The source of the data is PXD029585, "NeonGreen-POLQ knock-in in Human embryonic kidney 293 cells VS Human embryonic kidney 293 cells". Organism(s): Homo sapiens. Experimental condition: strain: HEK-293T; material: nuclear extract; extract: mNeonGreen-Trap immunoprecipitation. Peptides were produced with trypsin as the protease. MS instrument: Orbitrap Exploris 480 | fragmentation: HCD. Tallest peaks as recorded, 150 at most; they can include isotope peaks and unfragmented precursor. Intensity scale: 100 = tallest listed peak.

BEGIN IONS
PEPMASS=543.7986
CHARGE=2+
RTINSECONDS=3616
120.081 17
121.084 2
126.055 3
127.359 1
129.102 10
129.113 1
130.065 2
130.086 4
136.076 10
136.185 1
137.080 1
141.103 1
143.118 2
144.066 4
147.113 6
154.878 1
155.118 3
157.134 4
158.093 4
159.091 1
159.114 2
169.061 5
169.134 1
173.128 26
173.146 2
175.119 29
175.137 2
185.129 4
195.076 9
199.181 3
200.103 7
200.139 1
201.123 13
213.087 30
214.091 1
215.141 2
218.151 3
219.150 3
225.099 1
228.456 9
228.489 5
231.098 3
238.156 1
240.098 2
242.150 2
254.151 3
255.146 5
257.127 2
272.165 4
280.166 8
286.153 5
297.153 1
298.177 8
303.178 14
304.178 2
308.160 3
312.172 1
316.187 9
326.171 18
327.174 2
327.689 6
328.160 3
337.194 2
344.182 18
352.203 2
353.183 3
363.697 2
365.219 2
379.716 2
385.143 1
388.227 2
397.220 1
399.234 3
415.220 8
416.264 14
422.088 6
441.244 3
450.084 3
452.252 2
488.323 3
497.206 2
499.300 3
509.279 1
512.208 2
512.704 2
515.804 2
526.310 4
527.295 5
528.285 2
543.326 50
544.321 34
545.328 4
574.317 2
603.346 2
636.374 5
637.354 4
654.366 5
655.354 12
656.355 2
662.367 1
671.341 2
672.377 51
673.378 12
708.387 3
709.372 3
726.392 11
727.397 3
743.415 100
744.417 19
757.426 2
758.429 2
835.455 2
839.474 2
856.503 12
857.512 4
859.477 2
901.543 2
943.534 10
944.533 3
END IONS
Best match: (+42.01)-TSLAQQLQR 99%
Chemical formula: C45H79N15O16; Calculated monoisotopic mass: 1085.5829 Da; Precursor error: -0.3 ppm; Bond coverage: 7 of 8; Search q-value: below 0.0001; Protein match: HEAT repeat-containing protein 1 (HEATR1, Q9H583); Organism: Homo sapiens; Measured neutral mass: 1085.583 Da
Fragment annotation: 129.113 = imm R, 144.066 = b(1), 157.134 = LA-CO internal, 158.093 = y(1)-NH3, 173.128 = SL-CO internal, 175.119 = y(1), 185.129 = LA internal, 200.103 = AQ internal, 201.123 = SL internal, 213.087 = b(2)-H2O, 214.091 = b(2)-H2O M+1, 231.098 = b(2), 242.150 = QL internal, 257.127 = QQ internal, 286.153 = y(2)-NH3, 303.178 = y(2), 304.178 = y(2) M+1, 316.187 = a(3), 326.171 = b(3)-H2O, 327.174 = b(3)-H2O M+1, 328.160 = AQQ internal, 344.182 = b(3), 363.697 = y(6)-NH3 2+, 399.234 = y(3)-NH3, 415.220 = b(4), 416.264 = y(3), 441.244 = LAQQ internal, 526.310 = y(4)-H2O, 527.295 = y(4)-NH3, 655.354 = y(5)-NH3, 656.355 = y(5)-NH3 M+1, 671.341 = b(6), 672.377 = y(5), 673.378 = y(5) M+1, 726.392 = y(6)-NH3, 727.397 = y(6)-NH3 M+1, 743.415 = y(6), 744.417 = y(6) M+1, 839.474 = y(7)-NH3, 856.503 = y(7), 857.512 = y(7) M+1, 943.534 = y(8), 944.533 = y(8) M+1